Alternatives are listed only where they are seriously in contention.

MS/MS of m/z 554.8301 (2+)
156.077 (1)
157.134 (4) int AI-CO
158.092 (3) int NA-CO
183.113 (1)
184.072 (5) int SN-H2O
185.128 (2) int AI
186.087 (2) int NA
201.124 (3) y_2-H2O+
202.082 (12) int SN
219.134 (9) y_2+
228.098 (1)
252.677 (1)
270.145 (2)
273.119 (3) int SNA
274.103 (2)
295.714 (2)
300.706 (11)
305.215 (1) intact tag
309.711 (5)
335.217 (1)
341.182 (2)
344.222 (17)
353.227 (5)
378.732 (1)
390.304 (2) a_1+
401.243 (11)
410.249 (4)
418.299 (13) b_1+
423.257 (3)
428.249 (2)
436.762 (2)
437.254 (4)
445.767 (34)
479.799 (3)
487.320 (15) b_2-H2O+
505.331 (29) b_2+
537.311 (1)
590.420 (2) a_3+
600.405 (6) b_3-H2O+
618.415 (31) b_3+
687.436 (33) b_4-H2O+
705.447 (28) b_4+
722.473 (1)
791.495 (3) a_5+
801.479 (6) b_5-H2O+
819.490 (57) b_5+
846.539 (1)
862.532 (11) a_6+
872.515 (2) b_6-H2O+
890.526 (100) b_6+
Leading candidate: (tmtpro)-LSLSNAIS - confident
Share of listed intensity explained: 76%; Backbone bonds with an ion: 6 of 7; From protein: Cytoplasmic dynein 1 heavy chain 1 (Dync1h1, Q9JHU4); Location: 4573-4580; Taxon: Mus musculus; Specificity: one end was not made by the enzyme; Order not fixed by the main ion series: I7-S8

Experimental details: Sample source (organism): Mus musculus. The proteins were cleaved with trypsin. Which fragmentation method? HCD.